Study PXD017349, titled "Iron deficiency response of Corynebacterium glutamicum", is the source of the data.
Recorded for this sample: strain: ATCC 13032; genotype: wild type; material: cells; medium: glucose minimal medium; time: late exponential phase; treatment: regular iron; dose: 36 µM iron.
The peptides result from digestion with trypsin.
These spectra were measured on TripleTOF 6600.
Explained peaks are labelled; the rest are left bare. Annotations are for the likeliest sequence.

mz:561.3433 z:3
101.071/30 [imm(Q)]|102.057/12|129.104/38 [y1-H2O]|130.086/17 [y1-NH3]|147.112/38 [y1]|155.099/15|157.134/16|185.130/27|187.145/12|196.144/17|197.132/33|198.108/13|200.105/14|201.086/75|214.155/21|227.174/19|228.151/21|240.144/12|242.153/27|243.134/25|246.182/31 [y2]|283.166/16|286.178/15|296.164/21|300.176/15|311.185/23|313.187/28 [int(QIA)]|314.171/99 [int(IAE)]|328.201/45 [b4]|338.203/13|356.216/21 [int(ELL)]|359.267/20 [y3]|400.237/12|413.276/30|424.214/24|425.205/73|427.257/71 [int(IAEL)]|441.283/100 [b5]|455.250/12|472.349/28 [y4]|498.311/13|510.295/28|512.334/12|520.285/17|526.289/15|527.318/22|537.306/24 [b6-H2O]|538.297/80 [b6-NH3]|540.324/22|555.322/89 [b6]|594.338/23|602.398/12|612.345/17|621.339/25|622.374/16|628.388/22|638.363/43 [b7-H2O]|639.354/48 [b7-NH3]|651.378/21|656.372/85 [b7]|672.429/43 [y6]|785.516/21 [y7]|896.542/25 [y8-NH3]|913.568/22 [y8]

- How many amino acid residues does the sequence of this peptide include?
  Number of residues: 16.

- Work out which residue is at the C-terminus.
  It is lysine (K).

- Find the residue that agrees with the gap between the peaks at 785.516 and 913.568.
  The step is 128.052; glutamine (Q) has residue mass 128.059 and matches it.

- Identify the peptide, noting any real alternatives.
  KGAALNTIQIAELLVK
Estimated probability: 0.99

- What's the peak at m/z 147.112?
  m/z 147.112 represents y1, namely the last residue (K), charge 1+.